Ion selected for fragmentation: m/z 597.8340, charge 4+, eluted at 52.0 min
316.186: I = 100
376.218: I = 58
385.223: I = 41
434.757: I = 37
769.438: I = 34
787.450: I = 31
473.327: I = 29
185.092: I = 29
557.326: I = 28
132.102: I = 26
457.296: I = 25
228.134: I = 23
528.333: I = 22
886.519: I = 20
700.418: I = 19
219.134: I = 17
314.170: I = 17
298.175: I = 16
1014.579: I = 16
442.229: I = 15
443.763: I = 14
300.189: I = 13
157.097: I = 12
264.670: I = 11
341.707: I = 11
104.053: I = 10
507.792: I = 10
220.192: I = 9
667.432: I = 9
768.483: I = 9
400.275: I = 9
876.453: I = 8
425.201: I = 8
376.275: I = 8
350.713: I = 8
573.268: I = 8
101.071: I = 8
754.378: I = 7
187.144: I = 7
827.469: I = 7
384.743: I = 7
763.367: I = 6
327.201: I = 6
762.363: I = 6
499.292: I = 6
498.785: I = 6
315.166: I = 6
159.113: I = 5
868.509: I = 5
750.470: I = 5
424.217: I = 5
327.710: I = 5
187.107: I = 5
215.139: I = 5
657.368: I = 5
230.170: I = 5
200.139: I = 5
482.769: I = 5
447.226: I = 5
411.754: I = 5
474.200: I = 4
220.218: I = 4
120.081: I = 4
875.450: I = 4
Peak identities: intact tag = 230.170 | y3-NH3 = 385.223 | b2 = 400.275 | b3 = 457.296 | y9++ = 482.769 | y6 = 657.368 | b5 = 667.432 | b6-H2O = 750.470 | y14++ = 754.378 | b6 = 768.483 | y8 = 827.469
Best match: [TMT6plex]-GIGPITLEDAIDHGLTGPNLR
Certainty: 0.90
Runners-up: -
Modified residues: a TMT 6/10/11-plex tag on the N-terminus
Formula: C102[13C]4H175N28[15N]O33
Explained intensity: 14%
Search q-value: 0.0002
From protein: Multifunctional fusion protein (nuoB, A0ABX6NNN2)
Residues: 602-622
Order taken from the database: G1-I2, P4-I5, E8-D12, G14-L15, T16-R21

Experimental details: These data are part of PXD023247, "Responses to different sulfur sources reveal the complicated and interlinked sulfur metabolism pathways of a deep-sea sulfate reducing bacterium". Source organism: Oceanidesulfovibrio marinus. The sample: run type: fraction series; strain: CS1; material: cells. Digestion protease: trypsin. Fragmentation by HCD; spectra measured on Q Exactive Plus.